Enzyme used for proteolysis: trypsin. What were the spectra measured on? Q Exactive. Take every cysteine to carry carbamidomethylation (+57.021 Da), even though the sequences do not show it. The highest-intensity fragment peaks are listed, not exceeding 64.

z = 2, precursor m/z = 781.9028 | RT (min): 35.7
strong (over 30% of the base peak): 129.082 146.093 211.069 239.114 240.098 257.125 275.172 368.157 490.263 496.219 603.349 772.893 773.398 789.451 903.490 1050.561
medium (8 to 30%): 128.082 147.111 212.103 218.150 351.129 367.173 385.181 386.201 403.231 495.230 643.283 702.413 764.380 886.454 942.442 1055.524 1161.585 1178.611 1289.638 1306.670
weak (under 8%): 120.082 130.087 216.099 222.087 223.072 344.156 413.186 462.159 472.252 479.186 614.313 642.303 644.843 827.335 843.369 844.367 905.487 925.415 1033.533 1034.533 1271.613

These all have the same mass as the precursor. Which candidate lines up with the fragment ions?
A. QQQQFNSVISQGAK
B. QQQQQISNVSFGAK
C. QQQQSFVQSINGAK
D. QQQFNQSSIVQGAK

Option: A; peptide: QQQQFNSVISQGAK. Count the b and y ions that match: 14 for A, 8 for B, 8 for C and 10 for D.

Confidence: 99%
Fragment ions:
- 120.08: imm. F
- 130.09: y(1)-NH3
- 147.11: y(1)
- 216.10: int. SQ
- 218.15: y(2)
- 239.11: b(2)-H2O
- 240.10: b(2)-NH3
- 257.13: b(2)
- 275.17: y(3)
- 344.16: int. SQGA
- 367.17: b(3)-H2O
- 368.16: b(3)-NH3
- 385.18: b(3)
- 386.20: y(4)-NH3
- 403.23: y(4)
- 472.25: y(5)-H2O
- 490.26: y(5)
- 495.23: b(4)-H2O
- 496.22: b(4)-NH3
- 603.35: y(6)
- 642.30: b(5)-H2O
- 643.28: b(5)-NH3
- 644.84: y(12)-H2O²⁺
- 702.41: y(7)
- 772.89: precursor-H2O²⁺
- 773.40: precursor-NH3²⁺
- 789.45: y(8)
- 843.37: b(7)-H2O
- 844.37: b(7)-NH3
- 886.45: y(9)-NH3
- 903.49: y(9)
- 942.44: b(8)-H2O
- 1033.53: y(10)-NH3
- 1034.53: y(10)-NH3+i
- 1050.56: y(10)
- 1055.52: b(9)-H2O
- 1161.59: y(11)-NH3
- 1178.61: y(11)
- 1271.61: b(11)-NH3
- 1289.64: y(12)-NH3
- 1306.67: y(12)